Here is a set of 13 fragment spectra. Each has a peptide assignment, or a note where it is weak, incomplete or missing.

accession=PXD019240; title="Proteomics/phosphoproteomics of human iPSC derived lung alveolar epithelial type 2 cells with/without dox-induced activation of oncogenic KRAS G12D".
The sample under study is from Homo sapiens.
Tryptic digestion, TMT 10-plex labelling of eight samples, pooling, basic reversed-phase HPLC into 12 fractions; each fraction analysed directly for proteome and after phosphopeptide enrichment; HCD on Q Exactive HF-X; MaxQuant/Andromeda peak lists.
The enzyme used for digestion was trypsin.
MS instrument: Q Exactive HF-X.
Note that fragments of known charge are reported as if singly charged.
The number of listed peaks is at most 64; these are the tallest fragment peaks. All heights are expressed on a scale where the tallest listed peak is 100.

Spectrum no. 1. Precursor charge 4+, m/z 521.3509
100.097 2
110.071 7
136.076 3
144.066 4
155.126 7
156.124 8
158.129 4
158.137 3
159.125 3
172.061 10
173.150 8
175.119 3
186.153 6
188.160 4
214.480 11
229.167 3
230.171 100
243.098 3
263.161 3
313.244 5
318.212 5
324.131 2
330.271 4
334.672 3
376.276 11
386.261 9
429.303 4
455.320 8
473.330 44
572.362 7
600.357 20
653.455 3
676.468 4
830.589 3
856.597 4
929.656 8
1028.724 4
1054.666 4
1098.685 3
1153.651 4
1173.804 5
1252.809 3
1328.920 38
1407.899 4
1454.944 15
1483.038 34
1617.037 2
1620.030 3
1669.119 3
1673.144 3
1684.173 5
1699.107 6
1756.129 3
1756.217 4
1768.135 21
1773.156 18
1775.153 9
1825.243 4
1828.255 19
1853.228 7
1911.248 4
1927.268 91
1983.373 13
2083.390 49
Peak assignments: {"y1+": 376.276, "y2+": 473.330, "y3+": 830.589, "y4+": 929.656, "y5+": 1028.724, "y7+": 1483.038, "b3+": 600.357, "b5+": 1054.666, "b7+": 1252.809, "y2-H2O+": 455.320, "a3+": 572.362, "tag ion": 230.171}
ID: (tmt)-AAK(succ)PK(tmt)VVK(tmt)PK(tmt)
Probability: 85%
Not ruled out: anything else (prob. 15%)

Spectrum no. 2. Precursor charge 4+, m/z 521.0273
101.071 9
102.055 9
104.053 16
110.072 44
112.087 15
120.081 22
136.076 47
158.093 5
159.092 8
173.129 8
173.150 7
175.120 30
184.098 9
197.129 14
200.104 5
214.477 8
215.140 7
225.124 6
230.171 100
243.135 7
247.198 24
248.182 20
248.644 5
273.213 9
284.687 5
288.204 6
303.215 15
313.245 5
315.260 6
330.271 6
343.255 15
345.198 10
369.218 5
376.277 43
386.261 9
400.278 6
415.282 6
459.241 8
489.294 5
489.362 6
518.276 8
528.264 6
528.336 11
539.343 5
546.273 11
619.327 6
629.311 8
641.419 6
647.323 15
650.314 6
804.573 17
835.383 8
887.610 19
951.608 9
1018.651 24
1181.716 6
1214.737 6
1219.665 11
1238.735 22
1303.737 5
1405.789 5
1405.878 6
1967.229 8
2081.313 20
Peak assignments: {"y1+": 376.277, "y3+": 804.573, "y4+": 951.608, "b1+": 345.198, "b2+": 459.241, "b3+": 546.273, "b4+": 647.323, "b6+": 835.383, "y4-CH4SO+": 887.610, "y5-CH4SO+": 1018.651, "y6-CH4SO+": 1181.716, "y7-CH4SO+": 1238.735, "b3-H2O+": 528.264, "b4-H2O+": 629.311, "a3+": 518.276, "a4+": 619.327, "immonium M": 104.053, "immonium Y": 136.076, "tag ion": 230.171}
ID: (tmt)-DNSTMGYMM(ox)AK(tmt)K(tmt) at M+1
Probability: 90%
Not ruled out: (tmt)-DNSTMGYM(ox)MAK(tmt)K(tmt) at M+1 (prob. 5%)

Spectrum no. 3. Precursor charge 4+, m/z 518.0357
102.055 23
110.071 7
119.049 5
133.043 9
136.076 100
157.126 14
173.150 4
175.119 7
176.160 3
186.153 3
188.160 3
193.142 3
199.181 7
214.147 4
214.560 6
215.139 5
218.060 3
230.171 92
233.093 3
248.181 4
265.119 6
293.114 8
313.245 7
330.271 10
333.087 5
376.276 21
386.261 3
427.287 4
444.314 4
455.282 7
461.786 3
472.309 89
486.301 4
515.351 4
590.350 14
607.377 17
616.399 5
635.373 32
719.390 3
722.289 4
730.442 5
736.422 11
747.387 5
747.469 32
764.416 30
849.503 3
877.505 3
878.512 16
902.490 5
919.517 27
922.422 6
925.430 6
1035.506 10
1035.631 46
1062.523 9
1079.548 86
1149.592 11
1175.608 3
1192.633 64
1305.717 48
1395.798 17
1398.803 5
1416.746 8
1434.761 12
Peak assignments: {"y1+": 376.276, "y4+": 747.469, "y6+": 919.517, "y7+": 1079.548, "y8+": 1192.633, "y9+": 1305.717, "y10+": 1434.761, "b2+": 472.309, "b3+": 635.373, "b4+": 764.416, "b5+": 877.505, "y2-NH3+": 515.351, "y3-NH3+": 616.399, "y4-NH3+": 730.442, "y6-NH3+": 902.490, "y7-NH3+": 1062.523, "y8-NH3+": 1175.608, "y10-H2O+": 1416.746, "b2-NH3+": 455.282, "b4-NH3+": 747.387, "a1+": 330.271, "a2+": 444.314, "a3+": 607.377, "a4+": 736.422, "a5+": 849.503, "internal C(cam)G": 218.060, "internal YE-CO": 265.119, "internal YE": 293.114, "internal C(cam)GD": 333.087, "immonium E": 102.055, "immonium C(cam)": 133.043, "immonium Y": 136.076, "tag ion": 230.171}
ID: (tmt)-KNYELLC(cam)GDNTRK(tmt)
Probability: 95%

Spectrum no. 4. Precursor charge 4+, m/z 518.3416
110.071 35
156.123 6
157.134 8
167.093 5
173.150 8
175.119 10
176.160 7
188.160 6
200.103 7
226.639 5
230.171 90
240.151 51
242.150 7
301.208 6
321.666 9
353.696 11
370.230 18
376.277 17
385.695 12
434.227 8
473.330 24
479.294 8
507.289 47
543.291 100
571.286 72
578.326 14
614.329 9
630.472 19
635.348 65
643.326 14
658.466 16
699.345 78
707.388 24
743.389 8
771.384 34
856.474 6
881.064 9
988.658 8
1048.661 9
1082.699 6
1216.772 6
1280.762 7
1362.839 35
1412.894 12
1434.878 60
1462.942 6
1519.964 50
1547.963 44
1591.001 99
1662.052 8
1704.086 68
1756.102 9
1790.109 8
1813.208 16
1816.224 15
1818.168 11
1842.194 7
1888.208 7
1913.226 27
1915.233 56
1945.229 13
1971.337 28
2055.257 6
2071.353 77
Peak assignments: {"y1+": 376.277, "y2+": 473.330, "y5+": 988.658, "y6+": 1216.772, "y8+": 1412.894, "b1+": 301.208, "b2+": 658.466, "b5+": 1082.699, "a2+": 630.472, "tag ion": 230.171}
ID: (tmt)-AK(tmt)PVK(succ)ASK(tmt)PK(tmt)
Probability: 40%
Not ruled out: anything else (prob. 60%)

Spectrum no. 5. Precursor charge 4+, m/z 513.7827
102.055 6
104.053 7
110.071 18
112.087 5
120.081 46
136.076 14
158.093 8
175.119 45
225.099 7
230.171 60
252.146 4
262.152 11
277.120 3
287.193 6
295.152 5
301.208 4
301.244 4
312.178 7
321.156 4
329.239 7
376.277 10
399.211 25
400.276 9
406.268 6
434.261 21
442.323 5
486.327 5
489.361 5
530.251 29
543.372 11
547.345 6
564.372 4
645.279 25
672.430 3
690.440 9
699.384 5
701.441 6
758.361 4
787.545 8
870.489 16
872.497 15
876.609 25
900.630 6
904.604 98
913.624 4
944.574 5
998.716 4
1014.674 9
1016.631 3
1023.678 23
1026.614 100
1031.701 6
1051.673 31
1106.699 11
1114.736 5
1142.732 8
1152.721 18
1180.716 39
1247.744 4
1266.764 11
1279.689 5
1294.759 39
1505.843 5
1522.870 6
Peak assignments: {"y1+": 175.119, "y2+": 312.178, "y3+": 399.211, "y4+": 530.251, "y5+": 645.279, "y6+": 758.361, "b1+": 287.193, "b2+": 434.261, "b3+": 547.345, "b4+": 904.604, "b5+": 1051.673, "b6+": 1180.716, "b7+": 1294.759, "b9+": 1522.870, "y1-NH3+": 158.093, "y2-NH3+": 295.152, "b9-NH3+": 1505.843, "a2+": 406.268, "a4+": 876.609, "a5+": 1023.678, "a6+": 1152.721, "a7+": 1266.764, "internal SH": 225.099, "internal FE": 277.120, "immonium E": 102.055, "immonium M": 104.053, "immonium H": 110.071, "immonium R-NH3": 112.087, "immonium F": 120.081, "tag ion": 230.171}
ID: (tmt)-GFLK(tmt)FENLDMSHR
Probability: 99%

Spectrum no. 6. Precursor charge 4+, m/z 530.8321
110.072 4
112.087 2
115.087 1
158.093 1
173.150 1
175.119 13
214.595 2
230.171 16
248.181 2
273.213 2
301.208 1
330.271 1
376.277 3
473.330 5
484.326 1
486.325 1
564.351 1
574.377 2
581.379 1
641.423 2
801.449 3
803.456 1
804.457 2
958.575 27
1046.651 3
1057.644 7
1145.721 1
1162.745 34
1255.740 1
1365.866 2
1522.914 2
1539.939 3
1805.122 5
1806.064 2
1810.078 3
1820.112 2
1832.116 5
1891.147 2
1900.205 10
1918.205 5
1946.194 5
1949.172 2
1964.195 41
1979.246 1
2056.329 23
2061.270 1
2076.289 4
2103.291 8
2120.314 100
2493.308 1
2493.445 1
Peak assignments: {"y1+": 175.119, "y4+": 484.326, "y5+": 581.379, "b11+": 1539.939, "b15+": 1946.194, "y1-NH3+": 158.093, "y5-NH3+": 564.351, "b11-NH3+": 1522.914, "a2+": 115.087, "a15+": 1918.205, "prec+": 2120.314, "immonium R-NH3": 112.087, "tag ion": 230.171}
ID: AAGK(tmt)GDVPTK(tmt)RPPVLR
Probability: 60%
Not ruled out: anything else (prob. 40%)

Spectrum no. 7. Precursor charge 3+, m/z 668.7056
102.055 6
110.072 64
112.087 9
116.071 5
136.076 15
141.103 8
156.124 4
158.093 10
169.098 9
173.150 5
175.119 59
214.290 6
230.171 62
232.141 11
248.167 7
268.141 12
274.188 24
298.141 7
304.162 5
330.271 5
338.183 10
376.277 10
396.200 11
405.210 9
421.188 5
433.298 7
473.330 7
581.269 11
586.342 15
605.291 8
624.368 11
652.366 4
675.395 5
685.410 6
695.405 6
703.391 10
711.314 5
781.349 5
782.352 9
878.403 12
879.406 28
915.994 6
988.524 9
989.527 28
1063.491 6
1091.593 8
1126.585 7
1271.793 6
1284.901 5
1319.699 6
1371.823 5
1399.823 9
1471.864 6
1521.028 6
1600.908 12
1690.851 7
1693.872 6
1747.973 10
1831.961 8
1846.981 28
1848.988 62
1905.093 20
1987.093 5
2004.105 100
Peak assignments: {"y1+": 175.119, "y2+": 304.162, "y3+": 405.210, "y5+": 605.291, "y7+": 1091.593, "y9+": 1319.699, "b2+": 586.342, "b3+": 685.410, "b7+": 1399.823, "y1-NH3+": 158.093, "a7+": 1371.823, "prec+": 2004.105, "immonium E": 102.055, "immonium R-NH3": 112.087, "tag ion": 230.171}
ID: (tmt)-QK(succ)VVEK(tmt)EAETER
Probability: 40%
Not ruled out: anything else (prob. 60%)

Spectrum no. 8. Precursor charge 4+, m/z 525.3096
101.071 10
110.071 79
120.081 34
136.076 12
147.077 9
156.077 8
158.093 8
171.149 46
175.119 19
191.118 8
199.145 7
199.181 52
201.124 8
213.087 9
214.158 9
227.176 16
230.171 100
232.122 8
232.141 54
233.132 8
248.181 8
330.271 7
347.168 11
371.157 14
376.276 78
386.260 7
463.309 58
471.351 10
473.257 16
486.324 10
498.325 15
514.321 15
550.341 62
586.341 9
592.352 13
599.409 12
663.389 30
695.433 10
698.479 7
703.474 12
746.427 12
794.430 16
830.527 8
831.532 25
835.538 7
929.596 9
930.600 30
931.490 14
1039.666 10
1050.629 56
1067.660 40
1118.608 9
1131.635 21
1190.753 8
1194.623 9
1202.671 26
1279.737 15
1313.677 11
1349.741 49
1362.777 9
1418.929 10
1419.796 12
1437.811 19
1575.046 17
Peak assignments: {"y1+": 376.276, "y2+": 463.309, "y3+": 550.341, "b2+": 473.257, "b3+": 586.341, "b7+": 1118.608, "immonium Q": 101.071, "immonium F": 120.081, "tag ion": 230.171}
ID: (tmt)-ENLQRTFLLTTSSK(tmt) at M+2
Probability: 85%
Not ruled out: anything else (prob. 15%)

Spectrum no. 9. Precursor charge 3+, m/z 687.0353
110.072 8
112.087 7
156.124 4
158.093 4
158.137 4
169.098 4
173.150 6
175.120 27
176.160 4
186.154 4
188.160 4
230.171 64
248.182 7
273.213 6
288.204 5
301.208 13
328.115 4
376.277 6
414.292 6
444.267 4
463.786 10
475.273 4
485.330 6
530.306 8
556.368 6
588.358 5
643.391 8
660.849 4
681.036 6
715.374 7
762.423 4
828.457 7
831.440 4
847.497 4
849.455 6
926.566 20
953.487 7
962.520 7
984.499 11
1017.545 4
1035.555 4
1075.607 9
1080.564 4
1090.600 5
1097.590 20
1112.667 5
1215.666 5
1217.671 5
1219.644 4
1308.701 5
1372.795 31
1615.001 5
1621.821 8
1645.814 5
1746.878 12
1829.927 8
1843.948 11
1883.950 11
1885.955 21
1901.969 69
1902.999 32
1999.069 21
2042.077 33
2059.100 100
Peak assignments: {"y1+": 175.120, "y7+": 1097.590, "y13+": 1645.814, "b1+": 301.208, "b2+": 414.292, "b3+": 485.330, "b4+": 556.368, "b7+": 847.497, "b8+": 962.520, "y1-NH3+": 158.093, "y7-NH3+": 1080.564, "a1+": 273.213, "prec-H2O+++": 681.036, "prec+": 2059.100, "immonium R-NH3": 112.087, "tag ion": 230.171}
ID: (tmt)-ALAAAGYDVEK(tmt)NNSR with a sodium ion in place of a proton (+21.982 Da); the site is not settled
Probability: 90%

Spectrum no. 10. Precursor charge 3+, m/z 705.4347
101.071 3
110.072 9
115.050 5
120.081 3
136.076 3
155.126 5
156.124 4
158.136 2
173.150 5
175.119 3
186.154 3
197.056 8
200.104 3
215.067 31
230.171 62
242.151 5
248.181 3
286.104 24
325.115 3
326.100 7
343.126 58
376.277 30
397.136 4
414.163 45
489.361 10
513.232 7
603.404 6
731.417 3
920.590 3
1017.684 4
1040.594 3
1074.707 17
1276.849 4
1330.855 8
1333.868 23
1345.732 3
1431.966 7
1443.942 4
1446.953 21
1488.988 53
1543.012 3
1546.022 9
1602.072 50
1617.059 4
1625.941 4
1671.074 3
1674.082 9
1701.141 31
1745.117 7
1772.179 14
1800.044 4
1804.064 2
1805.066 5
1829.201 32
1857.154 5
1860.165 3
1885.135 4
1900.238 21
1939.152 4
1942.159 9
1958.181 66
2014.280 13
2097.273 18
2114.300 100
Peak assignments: no ion series assigned
ID: no reliable match

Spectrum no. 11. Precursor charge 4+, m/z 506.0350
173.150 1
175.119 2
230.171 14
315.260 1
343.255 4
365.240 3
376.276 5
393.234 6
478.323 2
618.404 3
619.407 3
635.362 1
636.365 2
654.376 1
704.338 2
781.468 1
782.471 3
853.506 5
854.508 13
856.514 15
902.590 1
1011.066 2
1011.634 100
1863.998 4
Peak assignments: {"y1+": 175.119, "y6+": 704.338, "b4+": 902.590, "prec++": 1011.066, "tag ion": 230.171}
ID: (tmt)-K(tmt)LMAMQRPGPYDR
Probability: 80%
Not ruled out: anything else (prob. 20%)

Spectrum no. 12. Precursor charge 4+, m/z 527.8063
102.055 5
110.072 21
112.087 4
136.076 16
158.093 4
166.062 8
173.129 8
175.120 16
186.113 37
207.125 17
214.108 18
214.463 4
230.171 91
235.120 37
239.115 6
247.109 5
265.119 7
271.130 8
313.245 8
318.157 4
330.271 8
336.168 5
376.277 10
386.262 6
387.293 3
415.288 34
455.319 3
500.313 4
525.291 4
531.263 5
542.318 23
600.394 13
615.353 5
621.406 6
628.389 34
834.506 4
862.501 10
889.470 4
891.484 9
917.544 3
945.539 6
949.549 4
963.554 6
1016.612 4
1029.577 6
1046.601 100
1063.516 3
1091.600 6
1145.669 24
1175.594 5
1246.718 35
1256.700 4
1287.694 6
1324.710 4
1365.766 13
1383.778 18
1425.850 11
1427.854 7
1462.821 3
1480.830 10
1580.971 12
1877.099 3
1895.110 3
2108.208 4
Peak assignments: {"y1+": 175.120, "y6+": 949.549, "y7+": 1046.601, "y8+": 1145.669, "y9+": 1246.718, "y10+": 1383.778, "y11+": 1480.830, "b3+": 628.389, "b5+": 862.501, "b6+": 963.554, "y1-NH3+": 158.093, "y7-NH3+": 1029.577, "y9-NH3++": 615.353, "y10-H2O+": 1365.766, "y11-H2O+": 1462.821, "b6-H2O+": 945.539, "a3+": 600.394, "a5+": 834.506, "prec+": 2108.208, "internal PH-CO": 207.125, "internal PH": 235.120, "internal HT": 239.115, "internal PHT-H2O": 318.157, "internal PHT": 336.168, "immonium H": 110.072, "immonium R-NH3": 112.087, "tag ion": 230.171}
ID: (tmt)-IGK(succ)PHTVPC(cam)K(tmt)VTGR
Probability: 85%
Not ruled out: anything else (prob. 15%)

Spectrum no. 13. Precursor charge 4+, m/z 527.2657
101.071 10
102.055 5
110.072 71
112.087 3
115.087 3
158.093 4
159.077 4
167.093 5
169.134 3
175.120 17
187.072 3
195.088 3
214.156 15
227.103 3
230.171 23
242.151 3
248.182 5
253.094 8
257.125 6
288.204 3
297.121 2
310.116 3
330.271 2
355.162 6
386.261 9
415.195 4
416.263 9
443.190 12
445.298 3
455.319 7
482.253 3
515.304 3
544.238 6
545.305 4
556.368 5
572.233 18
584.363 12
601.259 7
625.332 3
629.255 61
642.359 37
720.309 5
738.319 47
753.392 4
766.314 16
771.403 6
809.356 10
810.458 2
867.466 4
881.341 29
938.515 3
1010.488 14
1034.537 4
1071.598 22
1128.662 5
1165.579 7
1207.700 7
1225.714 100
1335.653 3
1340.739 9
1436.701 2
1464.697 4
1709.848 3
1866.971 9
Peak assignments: {"y1+": 175.120, "y2+": 288.204, "y3+": 416.263, "y4+": 545.305, "y5+": 642.359, "y6+": 771.403, "b7+": 1010.488, "b9+": 1335.653, "b10+": 1464.697, "y1-NH3+": 158.093, "y5-NH3+": 625.332, "y6-H2O+": 753.392, "a10+": 1436.701, "internal GHD": 310.116, "internal PEQ": 355.162, "immonium Q": 101.071, "immonium E": 102.055, "immonium H": 110.072, "immonium R-NH3": 112.087, "tag ion": 230.171}
ID: (tmt)-RGEEGHDPK(succ)EPEQLR
Probability: 90%